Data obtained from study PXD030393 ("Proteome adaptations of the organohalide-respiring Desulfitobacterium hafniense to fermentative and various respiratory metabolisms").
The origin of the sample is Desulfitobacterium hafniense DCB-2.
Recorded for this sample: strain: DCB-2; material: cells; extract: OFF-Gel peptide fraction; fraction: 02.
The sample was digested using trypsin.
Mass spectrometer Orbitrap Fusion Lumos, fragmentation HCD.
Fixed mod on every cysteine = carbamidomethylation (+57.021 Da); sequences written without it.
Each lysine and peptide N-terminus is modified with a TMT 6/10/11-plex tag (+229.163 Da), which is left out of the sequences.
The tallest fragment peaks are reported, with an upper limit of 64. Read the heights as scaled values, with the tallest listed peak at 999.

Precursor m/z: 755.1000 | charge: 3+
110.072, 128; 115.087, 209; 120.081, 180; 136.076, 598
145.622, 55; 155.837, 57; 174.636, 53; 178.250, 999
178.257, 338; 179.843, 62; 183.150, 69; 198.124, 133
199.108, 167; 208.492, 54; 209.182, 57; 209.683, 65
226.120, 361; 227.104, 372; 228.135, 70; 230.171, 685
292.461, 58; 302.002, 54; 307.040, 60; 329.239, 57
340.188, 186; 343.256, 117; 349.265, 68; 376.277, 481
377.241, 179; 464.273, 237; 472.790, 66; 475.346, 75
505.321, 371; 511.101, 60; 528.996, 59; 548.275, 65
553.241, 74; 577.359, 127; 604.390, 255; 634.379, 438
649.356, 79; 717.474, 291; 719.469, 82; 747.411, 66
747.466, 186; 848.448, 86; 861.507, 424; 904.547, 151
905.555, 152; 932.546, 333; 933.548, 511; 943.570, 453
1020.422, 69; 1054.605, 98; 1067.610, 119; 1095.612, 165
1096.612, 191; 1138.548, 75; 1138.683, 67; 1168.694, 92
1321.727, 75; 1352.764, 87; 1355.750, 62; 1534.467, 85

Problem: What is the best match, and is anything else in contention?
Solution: FSIGIGGAYPQPELVEK
Estimated confidence: 99%
Other candidates: none found

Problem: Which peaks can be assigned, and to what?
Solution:
376.277,y1 +K
505.321,y2 +E
604.390,y3 +V
717.474,y4 +L
943.570,y6 +PE
1168.694,y8 +PQ
377.241,b1 +F
464.273,b2 +S
577.359,b3 +I
634.379,b4 +G
747.466,b5 +I
861.507,b7 +GG
932.546,b8 +A
1095.612,b9 +Y
1054.605,y7-NH3
719.469,a5
904.547,a8
1067.610,a9
198.124,internal PQ-CO
199.108,internal PE-CO
226.120,internal PQ
227.104,internal PE
228.135,internal GIG
340.188,internal PEL
120.081,immonium F
136.076,immonium Y
230.171,whole tag
905.555,a8 isotope
1096.612,b9 isotope

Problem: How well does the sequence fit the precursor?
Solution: Calculation gives m/z 755.0961, hence an error of +5.1 ppm.